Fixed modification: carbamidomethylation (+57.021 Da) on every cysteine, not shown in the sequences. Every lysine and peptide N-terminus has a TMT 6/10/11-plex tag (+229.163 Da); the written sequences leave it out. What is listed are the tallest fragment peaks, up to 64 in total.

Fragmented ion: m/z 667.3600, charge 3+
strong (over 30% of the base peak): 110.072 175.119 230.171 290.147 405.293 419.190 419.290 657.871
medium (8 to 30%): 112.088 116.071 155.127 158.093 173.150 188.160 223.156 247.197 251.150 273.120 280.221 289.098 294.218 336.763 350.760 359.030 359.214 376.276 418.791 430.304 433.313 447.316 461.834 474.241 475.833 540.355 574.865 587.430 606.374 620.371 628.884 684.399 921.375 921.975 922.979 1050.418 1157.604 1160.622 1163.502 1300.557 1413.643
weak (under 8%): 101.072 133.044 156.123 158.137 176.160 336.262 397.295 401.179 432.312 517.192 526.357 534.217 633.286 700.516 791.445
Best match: KIHLECQVDEDR
Confidence in the match: high
Alternatives: none in contention
Mods: only the fixed ones
Formula: C79[13C]8H144N22[15N]2O27S
Precursor error: +1.0 ppm
Cleavages seen: 11 of 11
Taxon: Mus musculus
Measured neutral mass: 1999.058 Da
Interpreted peaks:
101.07	immonium Q
110.07	immonium H
112.09	immonium R-NH3
133.04	immonium C(cam)
158.09	y1-NH3
175.12	y1
223.16	internal IH-CO
230.17	intact tag
251.15	internal IH
273.12	y2-NH3
289.10	internal CQ
290.15	y2
294.22	b1 2+
350.76	b2 2+
401.18	y3-H2O
419.19	y3
419.29	b3 2+
475.83	b4 2+
517.19	y4-NH3
534.22	y4
540.36	b5 2+
587.43	b1
620.37	b6 2+
633.29	y5
684.40	b7 2+
700.52	b2
791.45	b9 2+
921.38	y7
1050.42	y8
1163.50	y9
1300.56	y10
1413.64	y11

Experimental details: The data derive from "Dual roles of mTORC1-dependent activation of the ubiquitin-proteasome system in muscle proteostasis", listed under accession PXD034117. Species sampled: Mus musculus. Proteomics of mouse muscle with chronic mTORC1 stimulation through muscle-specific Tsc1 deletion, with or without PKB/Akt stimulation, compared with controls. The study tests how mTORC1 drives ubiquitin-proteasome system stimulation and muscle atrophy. Sample details: material: skeletal muscle. The proteins had been digested by trypsin. The mass spectrometer used for acquisition was Q Exactive HF.